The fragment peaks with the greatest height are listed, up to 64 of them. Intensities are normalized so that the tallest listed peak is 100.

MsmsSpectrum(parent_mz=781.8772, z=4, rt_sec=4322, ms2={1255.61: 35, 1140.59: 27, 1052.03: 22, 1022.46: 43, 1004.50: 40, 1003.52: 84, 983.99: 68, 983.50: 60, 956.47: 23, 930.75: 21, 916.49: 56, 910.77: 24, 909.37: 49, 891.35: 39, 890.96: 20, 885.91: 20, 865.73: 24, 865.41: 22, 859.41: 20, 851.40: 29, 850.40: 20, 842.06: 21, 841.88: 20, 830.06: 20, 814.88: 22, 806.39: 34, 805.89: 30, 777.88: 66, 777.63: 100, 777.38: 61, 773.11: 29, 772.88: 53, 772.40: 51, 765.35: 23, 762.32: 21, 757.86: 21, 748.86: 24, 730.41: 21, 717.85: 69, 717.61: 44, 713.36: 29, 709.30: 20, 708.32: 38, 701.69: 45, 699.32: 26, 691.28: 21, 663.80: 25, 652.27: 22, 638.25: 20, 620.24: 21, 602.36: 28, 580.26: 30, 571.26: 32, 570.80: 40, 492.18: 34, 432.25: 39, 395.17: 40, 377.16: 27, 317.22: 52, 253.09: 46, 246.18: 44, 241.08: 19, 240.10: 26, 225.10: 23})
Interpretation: EQHDQAAEIHGQAVNAAVDHSWQAVDAVK
Confidence: near certain, 99%
Mods: none; Mass error: +1.2 ppm; Intensity explained: 81%; Backbone bonds with an ion: 23 of 28; Species: Bombyx mori
Peak identities:
225.10  int. HS
240.10  b2-H2O
241.08  b2-NH3
246.18  y2
253.09  int. HD
317.22  y3
377.16  b3-H2O
395.17  b3
432.25  y4
492.18  b4-H2O
570.80  y10(2+)
571.26  b10-H2O(2+)
580.26  b10(2+)
602.36  y6
620.24  b5-H2O
638.25  b5
663.80  b12-H2O(2+)
691.28  b6-H2O
699.32  b13-H2O(2+)
701.69  y20(3+)
708.32  b13(2+)
709.30  b6
713.36  y13(2+)
717.61  y27(4+)
717.85  y27(4+) 13C
730.41  y7
748.86  b14-H2O(2+)
757.86  b14(2+)
762.32  b7-H2O
777.38  p-H2O(4+)
777.63  p-NH3(4+)
777.88  p-NH3(4+) 13C
805.89  b15-H2O(2+)
806.39  b15-H2O(2+) 13C
814.88  b15(2+)
841.88  b16-NH3(2+)
850.40  b16(2+)
865.41  b24(3+)
885.91  b17(2+)
890.96  y17(2+)
891.35  b8-H2O
909.37  b8
910.77  y26(3+)
916.49  y8
956.47  y27(3+)
983.50  y19(2+)
1003.52  y9
1022.46  b9
1052.03  y20(2+)
1140.59  y10
1255.61  y11

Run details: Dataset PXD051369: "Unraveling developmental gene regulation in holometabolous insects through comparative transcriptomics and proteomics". Organism(s): Bombyx mori. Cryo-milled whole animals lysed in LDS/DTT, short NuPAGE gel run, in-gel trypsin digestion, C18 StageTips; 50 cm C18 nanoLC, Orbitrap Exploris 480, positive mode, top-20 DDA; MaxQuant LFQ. Sample details: material: whole animal; time: pupa, day 3 post-pupation; stage: pupa. Proteins were digested with trypsin. Spectra were recorded on Orbitrap Exploris 480 using HCD fragmentation.